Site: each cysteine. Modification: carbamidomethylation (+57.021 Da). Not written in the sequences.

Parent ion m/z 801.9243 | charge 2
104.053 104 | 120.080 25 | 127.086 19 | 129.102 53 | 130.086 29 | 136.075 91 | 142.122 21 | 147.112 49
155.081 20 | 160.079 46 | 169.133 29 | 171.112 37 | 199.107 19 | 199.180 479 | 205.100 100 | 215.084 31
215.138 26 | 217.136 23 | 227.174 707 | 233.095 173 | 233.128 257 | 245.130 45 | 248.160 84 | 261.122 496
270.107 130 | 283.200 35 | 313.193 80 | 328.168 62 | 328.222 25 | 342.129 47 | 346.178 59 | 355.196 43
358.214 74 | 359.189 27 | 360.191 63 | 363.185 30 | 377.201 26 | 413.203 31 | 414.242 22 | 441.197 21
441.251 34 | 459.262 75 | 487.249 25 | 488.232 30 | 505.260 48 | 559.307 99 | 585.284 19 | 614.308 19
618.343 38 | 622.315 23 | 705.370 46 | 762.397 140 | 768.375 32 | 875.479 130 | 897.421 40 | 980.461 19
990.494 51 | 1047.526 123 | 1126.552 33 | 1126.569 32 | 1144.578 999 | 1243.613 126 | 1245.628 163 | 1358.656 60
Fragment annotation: 1144.578 [y11], 227.174 [b2], 199.180 [a2], 233.095 [int(MT)], 1245.628 [y12], 762.397 [y7], 270.107 [int(PGD)], 875.479 [y8], 1047.526 [y10], 104.053 [imm(M)], 205.100 [int(MT-CO)], 459.262 [b4], 358.214 [b3], 328.168 [int(LMT-H2O)], 1358.656 [y13-H2O], 346.178 [int(LMT)], 129.102 [y1-H2O], 147.112 [y1], 505.260 [y4], 705.370 [y6], 245.130 [int(LM)], 618.343 [y5], 171.112 [int(LG)], 441.251 [b4-H2O], 1126.569 [y11-H2O], 215.084 [int(MT-H2O)], 488.232 [y4-NH3], 130.086 [y1-NH3], 359.189 [y3-H2O], 377.201 [y3], 487.249 [y4-H2O], 217.136 [int(LM-CO)], 155.081 [int(PG)], 199.107 [int(TP)], 127.086 [int(PG-CO)], 614.308 [y12-H2O^2]
Ranking:
1) LLMTPGDLGSLQE(+14.02)SK: possible, 50%

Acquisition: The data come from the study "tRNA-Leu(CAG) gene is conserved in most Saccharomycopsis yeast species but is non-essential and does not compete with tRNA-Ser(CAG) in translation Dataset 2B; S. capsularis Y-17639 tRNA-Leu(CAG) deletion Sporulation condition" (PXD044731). The material is from Saccharomycopsis capsularis. The sample: strain: NRRL Y-17639; genotype: tRNA-Leu(CAG) deletion; material: cells; treatment: sporulation condition; medium: YM agar; time: 24 days at 25 °C. enzyme=trypsin. Mass spectrometer used: Q Exactive. Fragments with a clear isotope pattern were recalculated as singly charged ions.